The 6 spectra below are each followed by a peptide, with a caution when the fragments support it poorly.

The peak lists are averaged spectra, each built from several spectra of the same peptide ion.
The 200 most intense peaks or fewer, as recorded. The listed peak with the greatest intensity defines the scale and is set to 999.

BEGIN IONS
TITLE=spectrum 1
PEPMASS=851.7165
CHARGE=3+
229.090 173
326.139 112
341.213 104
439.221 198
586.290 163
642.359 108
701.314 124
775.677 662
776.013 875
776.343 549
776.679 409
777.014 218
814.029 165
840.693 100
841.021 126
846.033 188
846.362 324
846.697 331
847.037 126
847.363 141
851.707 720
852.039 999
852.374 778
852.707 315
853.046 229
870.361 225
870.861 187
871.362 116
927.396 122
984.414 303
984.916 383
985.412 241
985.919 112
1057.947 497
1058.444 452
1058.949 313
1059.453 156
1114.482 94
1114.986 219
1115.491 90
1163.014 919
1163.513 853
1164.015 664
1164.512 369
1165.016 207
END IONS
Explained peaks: 229.09 = b2; 326.14 = b3; 439.22 = b4; 586.29 = b5; 701.31 = b6; 775.68 = y19³⁺; 776.01 = y19³⁺ M+1; 776.34 = y19³⁺ M+2; 776.68 = y19³⁺ M+3; 846.03 = p-NH3³⁺; 846.36 = p-NH3³⁺ M+1; 846.70 = p-NH3³⁺ M+2; 847.04 = p-NH3³⁺ M+3; 851.71 = p³⁺; 852.04 = p³⁺ M+1; 852.37 = p³⁺ M+2; 852.71 = p³⁺ M+3; 870.36 = y14²⁺; 870.86 = y14²⁺ M+1; 871.36 = y14²⁺ M+2; 984.41 = y16²⁺; 984.92 = y16²⁺ M+1; 985.41 = y16²⁺ M+2; 985.92 = y16²⁺ M+3; 1057.95 = y17²⁺; 1058.44 = y17²⁺ M+1; 1058.95 = y17²⁺ M+2; 1059.45 = y17²⁺ M+3; 1114.48 = y18²⁺; 1114.99 = y18²⁺ M+1; 1115.49 = y18²⁺ M+2; 1163.01 = y19²⁺; 1163.51 = y19²⁺ M+1; 1164.02 = y19²⁺ M+2; 1164.51 = y19²⁺ M+3
Proposed sequence: NNPLFDISTDHPPTYYEDMQR (prob. 90%)

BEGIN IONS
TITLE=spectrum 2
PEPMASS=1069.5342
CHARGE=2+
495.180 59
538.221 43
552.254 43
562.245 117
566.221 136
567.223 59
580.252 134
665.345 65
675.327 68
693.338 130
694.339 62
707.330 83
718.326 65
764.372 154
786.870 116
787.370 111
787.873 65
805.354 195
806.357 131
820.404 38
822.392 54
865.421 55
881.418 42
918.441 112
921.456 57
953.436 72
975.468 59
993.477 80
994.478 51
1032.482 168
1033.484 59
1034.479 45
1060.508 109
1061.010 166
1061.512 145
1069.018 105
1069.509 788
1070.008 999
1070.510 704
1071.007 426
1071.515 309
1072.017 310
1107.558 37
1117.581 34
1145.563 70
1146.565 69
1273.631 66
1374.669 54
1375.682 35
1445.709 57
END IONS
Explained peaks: 552.25 = a5; 562.25 = b5-H2O; 580.25 = b5; 665.35 = a6; 675.33 = b6-H2O; 693.34 = b6; 694.34 = b6 M+1; 718.33 = y6; 764.37 = b7; 805.35 = y7; 806.36 = y7 M+1; 865.42 = b8; 918.44 = y8; 975.47 = b9-H2O; 993.48 = b9; 994.48 = b9 M+1; 1032.48 = y9; 1033.48 = y9 M+1; 1034.48 = y9 M+2; 1060.51 = p-H2O²⁺; 1061.01 = p-NH3²⁺; 1061.51 = p-NH3²⁺ M+1; 1069.51 = p²⁺; 1070.01 = p²⁺ M+1; 1070.51 = p²⁺ M+2; 1071.01 = p²⁺ M+3; 1145.56 = y10; 1146.57 = y10 M+1; 1273.63 = y11; 1374.67 = y12; 1375.68 = y12 M+1; 1445.71 = y13
Proposed sequence: LSYSEIATQLNLSDDDVVR (prob. 99%)

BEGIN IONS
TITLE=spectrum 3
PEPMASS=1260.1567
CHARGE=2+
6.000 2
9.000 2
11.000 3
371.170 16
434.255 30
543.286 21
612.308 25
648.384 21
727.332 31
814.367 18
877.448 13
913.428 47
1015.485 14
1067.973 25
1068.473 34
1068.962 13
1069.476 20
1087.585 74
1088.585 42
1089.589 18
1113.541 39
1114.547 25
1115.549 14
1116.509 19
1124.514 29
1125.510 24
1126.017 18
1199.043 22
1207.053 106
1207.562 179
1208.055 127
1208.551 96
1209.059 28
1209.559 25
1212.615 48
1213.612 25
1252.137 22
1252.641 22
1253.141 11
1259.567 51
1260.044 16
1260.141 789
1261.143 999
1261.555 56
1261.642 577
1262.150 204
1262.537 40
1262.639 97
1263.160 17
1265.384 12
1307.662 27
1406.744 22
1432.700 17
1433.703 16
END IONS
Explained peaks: 371.17 = b3; 434.26 = y4; 612.31 = b5; 648.38 = y6; 727.33 = b6; 814.37 = b7; 877.45 = y9; 913.43 = b8; 1087.59 = y11; 1088.59 = y11 M+1; 1089.59 = y11 M+2; 1113.54 = b10; 1114.55 = b10 M+1; 1115.55 = b10 M+2; 1212.62 = b11; 1213.61 = b11 M+1; 1260.14 = p²⁺; 1307.66 = y13; 1406.74 = y14; 1432.70 = b13; 1433.70 = b13 M+1
Proposed sequence: LPC(cam)LQDSVTVVGYPLGGDTISVTK (prob. 90%)

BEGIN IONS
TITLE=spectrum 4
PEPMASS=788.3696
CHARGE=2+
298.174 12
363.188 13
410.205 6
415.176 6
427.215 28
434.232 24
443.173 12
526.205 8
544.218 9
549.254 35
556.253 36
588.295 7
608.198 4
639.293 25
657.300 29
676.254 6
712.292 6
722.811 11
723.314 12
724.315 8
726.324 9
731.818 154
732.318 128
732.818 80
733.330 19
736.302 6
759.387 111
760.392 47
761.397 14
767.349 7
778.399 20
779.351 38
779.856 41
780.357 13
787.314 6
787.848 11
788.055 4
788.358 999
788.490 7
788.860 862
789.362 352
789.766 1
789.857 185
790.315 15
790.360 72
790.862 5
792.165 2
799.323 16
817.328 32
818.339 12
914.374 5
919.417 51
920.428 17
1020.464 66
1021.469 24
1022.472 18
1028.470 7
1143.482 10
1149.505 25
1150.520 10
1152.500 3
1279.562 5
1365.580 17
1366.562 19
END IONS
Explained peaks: 298.17 = b3; 363.19 = y3; 427.22 = b4; 434.23 = y4; 443.17 = int PSEE; 544.22 = int PSEET; 549.25 = y5; 556.25 = b5; 639.29 = b6-H2O; 657.30 = b6; 722.81 = y13-H2O²⁺; 723.31 = y13-NH3²⁺; 731.82 = y13²⁺; 732.32 = y13²⁺ M+1; 732.82 = y13²⁺ M+2; 733.33 = y13²⁺ M+3; 759.39 = y7; 760.39 = y7 M+1; 761.40 = y7 M+2; 779.35 = p-H2O²⁺; 779.86 = p-NH3²⁺; 780.36 = p-NH3²⁺ M+1; 788.36 = p²⁺; 788.86 = p²⁺ M+1; 789.36 = p²⁺ M+2; 789.86 = p²⁺ M+3; 799.32 = b7-H2O; 817.33 = b7; 818.34 = b7 M+1; 914.37 = b8; 919.42 = y8; 920.43 = y8 M+1; 1020.46 = y9; 1021.47 = y9 M+1; 1022.47 = y9 M+2; 1149.51 = y10; 1150.52 = y10 M+1; 1365.58 = y12; 1366.56 = y12 M+1
Proposed sequence: LPSEETC(cam)PLDATSR (prob. 99%)

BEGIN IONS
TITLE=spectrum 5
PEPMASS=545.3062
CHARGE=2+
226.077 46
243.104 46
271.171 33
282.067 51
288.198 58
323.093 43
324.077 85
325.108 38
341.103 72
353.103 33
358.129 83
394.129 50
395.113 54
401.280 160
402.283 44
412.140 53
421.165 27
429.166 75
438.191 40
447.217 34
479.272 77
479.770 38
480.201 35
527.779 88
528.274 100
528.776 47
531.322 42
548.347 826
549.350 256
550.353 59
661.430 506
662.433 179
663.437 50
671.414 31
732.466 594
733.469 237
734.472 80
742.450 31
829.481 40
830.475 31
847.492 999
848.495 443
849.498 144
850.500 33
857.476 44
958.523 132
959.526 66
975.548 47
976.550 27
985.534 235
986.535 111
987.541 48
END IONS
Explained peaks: 226.08 = b2-NH3; 243.10 = b2; 271.17 = y2-NH3; 288.20 = y2; 341.10 = b3-NH3; 358.13 = b3; 401.28 = y3; 402.28 = y3 M+1; 412.14 = b4-NH3; 429.17 = b4; 447.22 = int DAIF; 479.27 = y8-H2O²⁺; 479.77 = y8-H2O²⁺ M+1; 531.32 = y4-NH3; 548.35 = y4; 549.35 = y4 M+1; 550.35 = y4 M+2; 661.43 = y5; 662.43 = y5 M+1; 663.44 = y5 M+2; 732.47 = y6; 733.47 = y6 M+1; 734.47 = y6 M+2; 829.48 = y7-H2O; 830.48 = y7-H2O M+1; 847.49 = y7; 848.50 = y7 M+1; 849.50 = y7 M+2; 850.50 = y7 M+3; 958.52 = y8-NH3; 959.53 = y8-NH3 M+1; 975.55 = y8; 976.55 = y8 M+1
Proposed sequence: NQDAIFLLR (prob. 99%)

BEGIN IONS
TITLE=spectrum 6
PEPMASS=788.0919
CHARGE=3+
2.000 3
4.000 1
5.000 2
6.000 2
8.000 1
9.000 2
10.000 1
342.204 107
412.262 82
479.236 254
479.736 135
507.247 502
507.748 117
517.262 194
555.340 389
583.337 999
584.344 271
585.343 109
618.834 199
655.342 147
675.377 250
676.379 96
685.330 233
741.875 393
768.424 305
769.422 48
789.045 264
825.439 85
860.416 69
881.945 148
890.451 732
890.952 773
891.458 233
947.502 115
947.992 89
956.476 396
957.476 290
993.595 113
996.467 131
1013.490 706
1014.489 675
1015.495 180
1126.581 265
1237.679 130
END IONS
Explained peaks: 507.25 = y9²⁺; 507.75 = y9²⁺ M+1; 517.26 = y4; 555.34 = a5; 583.34 = b5; 584.34 = b5 M+1; 585.34 = b5 M+2; 685.33 = y12²⁺; 741.88 = y13²⁺; 881.95 = y16-NH3²⁺; 890.45 = y16²⁺; 890.95 = y16²⁺ M+1; 891.46 = y16²⁺ M+2; 956.48 = y8; 957.48 = y8 M+1; 993.60 = b9; 996.47 = y9-NH3; 1013.49 = y9; 1014.49 = y9 M+1; 1015.50 = y9 M+2; 1126.58 = y10
Proposed sequence: LQDLLPSIIN(deam)QLGPDNLDNLR (prob. 65%) or LQDLLPSIINQ(deam)LGPDNLDNLR (prob. 25%)
Positional isomers that this scan does not fully resolve.

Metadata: Sample origin: Zea mays. Fragmentation used: CID.